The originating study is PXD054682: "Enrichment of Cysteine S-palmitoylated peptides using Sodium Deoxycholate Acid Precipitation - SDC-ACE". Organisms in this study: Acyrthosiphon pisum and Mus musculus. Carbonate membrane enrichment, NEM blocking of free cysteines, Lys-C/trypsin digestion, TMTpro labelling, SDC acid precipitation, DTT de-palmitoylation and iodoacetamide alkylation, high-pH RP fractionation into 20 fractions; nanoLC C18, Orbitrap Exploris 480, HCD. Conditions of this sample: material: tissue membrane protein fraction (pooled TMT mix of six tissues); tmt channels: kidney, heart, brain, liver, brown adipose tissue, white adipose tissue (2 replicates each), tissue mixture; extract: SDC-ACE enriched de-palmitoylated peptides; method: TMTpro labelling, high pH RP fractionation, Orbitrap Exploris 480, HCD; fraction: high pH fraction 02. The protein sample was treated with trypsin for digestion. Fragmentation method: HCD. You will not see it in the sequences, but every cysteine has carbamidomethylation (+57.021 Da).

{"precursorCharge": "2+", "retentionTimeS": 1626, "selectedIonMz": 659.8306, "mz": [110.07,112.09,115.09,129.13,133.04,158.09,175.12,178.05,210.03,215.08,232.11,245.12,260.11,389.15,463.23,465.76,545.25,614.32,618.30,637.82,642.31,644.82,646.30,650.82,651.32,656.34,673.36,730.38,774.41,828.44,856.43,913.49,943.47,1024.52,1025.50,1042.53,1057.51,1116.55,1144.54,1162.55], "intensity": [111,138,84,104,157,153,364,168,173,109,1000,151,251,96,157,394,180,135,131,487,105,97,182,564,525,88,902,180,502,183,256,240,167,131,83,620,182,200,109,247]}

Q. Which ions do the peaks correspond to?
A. immonium R-NH3 112.09, a1 133.04, y1-NH3 158.09, y1 175.12, a2 232.11, y2-NH3 245.12, b2 260.11, b3 389.15, y4 463.23, y8++ 465.76, b4 545.25, a5 618.30, b5 646.30, parent-H2O++ 650.82, parent-NH3++ 651.32, y6-NH3 656.34, y6 673.36, y7 774.41, a7 828.44, b7 856.43, y8-NH3 913.49, b8 943.47, y9-NH3 1042.53, b9 1057.51, a10 1116.55, b10 1144.54

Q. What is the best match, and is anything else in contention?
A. CVERTPLSNSR, 99%

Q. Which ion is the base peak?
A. m/z 232.11: a2, the first 2 residues (CV), charge 1+, minus CO.

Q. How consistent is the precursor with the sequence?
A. The m/z calculates to 659.8302, so the error is +0.5 ppm.

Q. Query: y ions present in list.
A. y1, y4, y6, y7 and y8.

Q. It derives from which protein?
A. A-type voltage-gated potassium channel KCND2 (Kcnd2, Q9Z0V2, Mus musculus), residues 563 to 573.